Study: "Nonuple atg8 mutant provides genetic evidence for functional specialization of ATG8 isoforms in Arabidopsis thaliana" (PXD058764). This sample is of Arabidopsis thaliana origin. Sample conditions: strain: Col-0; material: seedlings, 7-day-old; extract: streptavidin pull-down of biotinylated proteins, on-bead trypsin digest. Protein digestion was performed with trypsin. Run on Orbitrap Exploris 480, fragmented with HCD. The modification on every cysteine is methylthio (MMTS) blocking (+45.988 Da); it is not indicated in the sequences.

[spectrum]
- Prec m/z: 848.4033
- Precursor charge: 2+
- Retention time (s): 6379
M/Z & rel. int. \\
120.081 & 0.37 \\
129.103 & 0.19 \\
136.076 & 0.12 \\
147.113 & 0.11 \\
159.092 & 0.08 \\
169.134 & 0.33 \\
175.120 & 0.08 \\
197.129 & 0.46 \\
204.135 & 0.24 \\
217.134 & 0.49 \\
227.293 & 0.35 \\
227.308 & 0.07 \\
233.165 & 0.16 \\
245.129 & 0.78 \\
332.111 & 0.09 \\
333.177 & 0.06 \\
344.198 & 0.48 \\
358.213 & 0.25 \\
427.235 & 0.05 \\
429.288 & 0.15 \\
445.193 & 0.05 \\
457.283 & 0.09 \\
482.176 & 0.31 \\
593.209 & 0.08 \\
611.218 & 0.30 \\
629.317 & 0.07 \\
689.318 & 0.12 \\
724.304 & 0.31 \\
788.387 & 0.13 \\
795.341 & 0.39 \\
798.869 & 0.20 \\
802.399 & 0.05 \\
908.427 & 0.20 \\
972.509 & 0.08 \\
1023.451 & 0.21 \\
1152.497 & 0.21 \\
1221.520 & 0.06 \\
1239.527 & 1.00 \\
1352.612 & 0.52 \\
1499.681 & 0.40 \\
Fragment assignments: 147.113 [y1] | 204.135 [y2] | 333.177 [y3] | 482.176 [y4] | 611.218 [y5] | 724.304 [y6] | 795.341 [y7] | 908.427 [y8] | 1023.451 [y9] | 1152.497 [y10] | 1239.527 [y11] | 1352.612 [y12] | 1499.681 [y13] | 798.869 [y14^2] | 197.129 [b2] | 344.198 [b3] | 457.283 [b4] | 788.387 [b7] | 972.509 [b9] | 129.103 [y1-H2O] | 593.209 [y5-H2O] | 1221.520 [y11-H2O] | 169.134 [a2] | 429.288 [a4] | 217.134 [int. PF-CO] | 245.129 [int. PF] | 332.111 [int. SED] | 358.213 [int. PFI] | 445.193 [int. ISED] | 689.318 [int. PFISED] | 120.081 [imm(F)]
Candidate: VPFISEDIALECEGK (prob. 99%)
Error: +1.5 ppm; Matched intensity: 89%; Cleavages seen: 14 of 14; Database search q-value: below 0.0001; From protein: Photosystem I reaction center subunit N, chloroplastic (PSAN, P49107); Protein positions: 144-158; Taxon: Arabidopsis thaliana; Observed mass: 1694.792 Da; Stretches of unproven order: none